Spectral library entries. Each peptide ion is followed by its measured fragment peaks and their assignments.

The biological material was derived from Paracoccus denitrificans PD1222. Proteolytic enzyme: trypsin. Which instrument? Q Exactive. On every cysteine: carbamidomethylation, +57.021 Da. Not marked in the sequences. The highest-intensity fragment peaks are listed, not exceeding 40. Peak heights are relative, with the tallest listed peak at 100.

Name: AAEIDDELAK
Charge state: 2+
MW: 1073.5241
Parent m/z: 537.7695
84.045  8% = Imm-E-H2O
84.082  4% = Imm-K-NH3
86.097  20% = Imm-L/I
102.056  30% = Imm-E
115.087  87% = a2+
129.066  4%
129.103  9% = y1-H2O+
130.086  7% = y1-NH3+
143.082  100% = b2+
147.113  15% = y1+
169.134  11%
173.092  11% = int AE-CO
183.150  4%
197.129  29%
201.087  15% = int AE
215.139  11% = int EI-CO
218.150  20% = y2+
225.123  6% = int EI-H2O
231.062  5% = int DD
243.133  4% = int EI
245.077  4% = int DE
272.124  31% = b3+
331.234  12% = y3+
340.151  4% = int EID-H2O
358.160  5% = int EID
360.103  12% = int DDE
455.176  6%
460.277  10% = y4+
473.189  12% = int EIDD
544.226  6%
575.305  15% = y5+
584.222  5%
602.230  4%
687.385  4%
690.330  47% = y6+
803.414  35% = y7+
878.432  4%
914.445  8% = y8-H2O+
932.457  20% = y8+
1003.500  4% = y9+
Assignment confidence: almost certain